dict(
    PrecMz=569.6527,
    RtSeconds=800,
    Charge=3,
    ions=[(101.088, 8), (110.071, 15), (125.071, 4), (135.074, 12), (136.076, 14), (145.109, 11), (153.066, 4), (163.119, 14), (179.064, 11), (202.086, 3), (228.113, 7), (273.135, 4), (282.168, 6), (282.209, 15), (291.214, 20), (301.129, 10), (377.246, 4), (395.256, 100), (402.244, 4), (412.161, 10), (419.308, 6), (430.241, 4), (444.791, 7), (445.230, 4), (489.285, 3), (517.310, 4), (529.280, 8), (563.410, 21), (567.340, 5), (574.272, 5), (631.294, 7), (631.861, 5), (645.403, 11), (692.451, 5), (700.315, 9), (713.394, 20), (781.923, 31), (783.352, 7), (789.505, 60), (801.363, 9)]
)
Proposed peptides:
1. (+144.10)-HYEGSTVPEK(+144.10)K(+144.10), probability 99%
Mods: an iTRAQ 4-plex tag on the N-terminus, an iTRAQ 4-plex tag on K10 and an iTRAQ 4-plex tag on K11
Calculated mass: 1705.9365 Da
Error: -0.1 ppm
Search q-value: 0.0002
Protein: Haptoglobin (HP, P00738)
Position in protein: 312-322
Protein's organism: Homo sapiens
Precursor neutral mass: 1705.936 Da
Order not shown by the fragments: S5-T6
Peak assignments: 291.214 [y1]; 563.410 [y2]; 282.209 [y2²⁺]; 692.451 [y3]; 789.505 [y4]; 395.256 [y4²⁺]; 444.791 [y5²⁺]; 567.340 [y8²⁺]; 631.861 [y9²⁺]; 713.394 [y10²⁺]; 282.168 [b1]; 445.230 [b2]; 574.272 [b3]; 631.294 [b4]; 700.315 [b5-H2O]; 801.363 [b6-H2O]; 402.244 [EK(+144.10) internal]; 110.071 [imm. H]; 136.076 [imm. Y]; 145.109 [tag ion]

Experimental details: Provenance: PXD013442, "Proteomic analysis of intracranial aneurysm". Sample organism: Homo sapiens. The proteins underwent trypsin digestion. Data were collected with HCD fragmentation on LTQ Orbitrap.